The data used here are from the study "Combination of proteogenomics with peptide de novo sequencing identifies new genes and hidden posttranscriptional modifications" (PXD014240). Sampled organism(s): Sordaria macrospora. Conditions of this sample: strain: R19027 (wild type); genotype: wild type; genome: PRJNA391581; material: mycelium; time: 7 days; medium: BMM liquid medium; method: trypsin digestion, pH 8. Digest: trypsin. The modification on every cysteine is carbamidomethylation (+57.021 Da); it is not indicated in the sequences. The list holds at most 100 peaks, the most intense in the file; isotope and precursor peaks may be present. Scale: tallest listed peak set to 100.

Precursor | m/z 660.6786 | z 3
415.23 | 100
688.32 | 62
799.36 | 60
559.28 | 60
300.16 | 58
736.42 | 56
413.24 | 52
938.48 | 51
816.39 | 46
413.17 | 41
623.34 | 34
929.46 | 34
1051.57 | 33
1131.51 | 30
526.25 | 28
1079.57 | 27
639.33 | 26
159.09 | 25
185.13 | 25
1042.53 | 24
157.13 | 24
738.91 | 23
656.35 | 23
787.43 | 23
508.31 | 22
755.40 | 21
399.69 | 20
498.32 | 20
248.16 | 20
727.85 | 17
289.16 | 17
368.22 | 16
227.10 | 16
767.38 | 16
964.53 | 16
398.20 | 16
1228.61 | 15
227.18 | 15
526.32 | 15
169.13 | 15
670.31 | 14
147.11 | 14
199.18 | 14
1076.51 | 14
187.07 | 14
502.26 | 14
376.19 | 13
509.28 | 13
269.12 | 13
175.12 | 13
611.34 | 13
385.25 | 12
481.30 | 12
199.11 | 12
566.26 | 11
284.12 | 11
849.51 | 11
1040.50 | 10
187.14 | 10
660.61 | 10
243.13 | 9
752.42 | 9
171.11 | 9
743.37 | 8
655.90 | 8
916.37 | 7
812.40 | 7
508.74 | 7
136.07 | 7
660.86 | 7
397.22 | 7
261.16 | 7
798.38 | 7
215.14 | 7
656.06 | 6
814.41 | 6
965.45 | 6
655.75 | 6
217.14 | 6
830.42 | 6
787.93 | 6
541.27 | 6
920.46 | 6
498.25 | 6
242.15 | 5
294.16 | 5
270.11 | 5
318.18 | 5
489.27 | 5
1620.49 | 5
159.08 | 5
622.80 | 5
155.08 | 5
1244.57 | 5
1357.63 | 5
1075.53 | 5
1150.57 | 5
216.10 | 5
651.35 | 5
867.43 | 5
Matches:
1. SKGHVFSSADDLLDFITK: 90%
Mods: none; Monoisotopic mass: 1979.0000 Da; Precursor mass error: +7.0 ppm; Cleavages seen: 12 of 17; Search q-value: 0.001; From protein: Deoxycytidylate deaminase (SMACR_06538, A0A8S8ZYR3); Location: 75-92; Neutral mass: 1979.014 Da; Order not fixed by the main ion series: S1-V5, F15-I16
Fragment matches: 147.11 y1, 199.11 b2-NH3, 248.16 y2, 294.16 int. GHV, 376.19 int. LDF, 489.27 int. LLDF, 508.31 y4, 508.74 b10^2, 509.28 b5, 566.26 b11^2, 622.80 b12^2, 623.34 y5, 639.33 b6-NH3, 656.35 b6, 727.85 b14-H2O^2, 736.42 y6, 743.37 b7, 812.40 b8-H2O, 830.42 b8, 849.51 y7, 938.48 y17-NH3^2, 964.53 y8, 1079.57 y9, 1131.51 b11
Probable co-eluting peptide: IGELLPEGELLQEGSPGNK (3+), giving 171.11 b2, 261.16 y2, 300.16 b3, 318.18 y3, 413.24 b4, 415.23 y4, 502.26 y5, 526.32 b5, 559.28 y6, 688.32 y7, 752.42 b7, 816.39 y8, 1051.57 b10, 1228.61 y12